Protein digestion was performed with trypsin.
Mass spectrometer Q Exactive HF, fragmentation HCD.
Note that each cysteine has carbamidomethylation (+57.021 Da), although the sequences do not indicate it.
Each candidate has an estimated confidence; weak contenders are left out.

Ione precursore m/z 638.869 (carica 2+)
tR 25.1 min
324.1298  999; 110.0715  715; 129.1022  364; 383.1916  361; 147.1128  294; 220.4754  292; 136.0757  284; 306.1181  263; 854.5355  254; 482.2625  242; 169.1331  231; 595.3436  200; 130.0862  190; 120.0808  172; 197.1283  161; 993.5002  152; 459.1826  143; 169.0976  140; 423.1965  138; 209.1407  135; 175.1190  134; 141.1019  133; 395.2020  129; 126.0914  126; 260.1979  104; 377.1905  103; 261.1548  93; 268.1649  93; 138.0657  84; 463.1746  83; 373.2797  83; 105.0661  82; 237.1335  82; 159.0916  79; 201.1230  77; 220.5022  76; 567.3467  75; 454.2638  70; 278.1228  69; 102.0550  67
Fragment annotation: {"147.1128": "y1 +K", "260.1979": "y2 +I", "373.2797": "y3 +L", "854.5355": "y8", "324.1298": "b3 +EGH", "423.1965": "b4 +V", "129.1022": "y1-H2O", "130.0862": "y1-NH3", "306.1181": "b3-H2O", "102.0550": "a1", "395.2020": "a4", "169.1331": "int(VP-CO)", "197.1283": "int(VP)", "209.1407": "int(HV-CO)", "237.1335": "int(HV)", "268.1649": "int(PVA)", "383.1916": "int(PVAD)", "482.2625": "int(PVADV)", "595.3436": "int(PVADVL)", "110.0715": "imm(H)"}
Best match: EGHVPVADVLIK, probability 85%
Elemental formula: C58H97N15O17; Matched intensity: 67%; Neutral mass: 1275.723 Da; Cleavage: one end was not made by the enzyme; Order not fixed by the main ion series: E1-H3, P5-V9